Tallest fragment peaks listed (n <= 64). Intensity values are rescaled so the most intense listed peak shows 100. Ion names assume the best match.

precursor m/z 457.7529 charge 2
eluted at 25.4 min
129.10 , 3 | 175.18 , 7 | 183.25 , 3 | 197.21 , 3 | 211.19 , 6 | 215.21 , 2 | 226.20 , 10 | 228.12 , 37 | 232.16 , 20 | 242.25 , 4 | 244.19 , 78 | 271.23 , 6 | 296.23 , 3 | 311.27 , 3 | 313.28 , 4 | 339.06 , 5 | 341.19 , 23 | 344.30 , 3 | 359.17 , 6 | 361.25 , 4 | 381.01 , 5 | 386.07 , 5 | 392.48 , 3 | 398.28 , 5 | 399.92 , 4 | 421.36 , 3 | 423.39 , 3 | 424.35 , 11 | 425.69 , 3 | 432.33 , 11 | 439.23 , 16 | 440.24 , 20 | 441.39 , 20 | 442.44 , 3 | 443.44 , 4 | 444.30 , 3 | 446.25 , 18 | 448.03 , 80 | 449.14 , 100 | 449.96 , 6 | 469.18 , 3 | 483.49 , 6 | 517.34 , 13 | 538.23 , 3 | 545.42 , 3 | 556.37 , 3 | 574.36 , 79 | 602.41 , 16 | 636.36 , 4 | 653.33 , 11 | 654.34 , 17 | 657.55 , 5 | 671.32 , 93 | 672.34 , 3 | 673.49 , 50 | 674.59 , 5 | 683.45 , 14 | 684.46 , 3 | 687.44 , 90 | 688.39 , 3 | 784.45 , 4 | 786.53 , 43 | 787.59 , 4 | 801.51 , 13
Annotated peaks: 129.10 y1-H2O+, 211.19 b2-NH3+, 226.20 y2-H2O+, 228.12 b2+, 244.19 y2+, 313.28 a3+, 341.19 b3+ or y3-H2O+, 359.17 y3+, 398.28 b4+, 446.25 y4+, 449.14 prec-H2O++, 517.34 y5+, 538.23 b6-H2O+, 574.36 y6+, 653.33 b7-H2O+, 654.34 b7-NH3+, 671.32 b7+, 672.34 b7+ iso1, 687.44 y7+, 688.39 y7+ iso1, 784.45 y8-NH3+, 801.51 y8+
First choice: INLGASDPK 90%
Calculated mass: 913.4869 Da
Error: +4.8 ppm
Explained intensity: 59%
Cleavages seen: 7 of 8
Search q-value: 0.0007
Protein match: Na(+)-translocating NADH-quinone reductase subunit E (nqrE, Q8A8L1)
Position in protein: 133-141
Precursor neutral mass: 913.491 Da
Stretches of unproven order: P8-K9

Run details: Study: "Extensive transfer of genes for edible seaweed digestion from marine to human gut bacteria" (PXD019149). Sample origin: Bacteroides thetaiotaomicron. Recorded for this sample: strain: 3731. Digestion of the proteins employed trypsin. For these measurements the instrument was LTQ Orbitrap Classic and fragmentation was done by CID. Expect fragment mass errors of up to 0.5 m/z.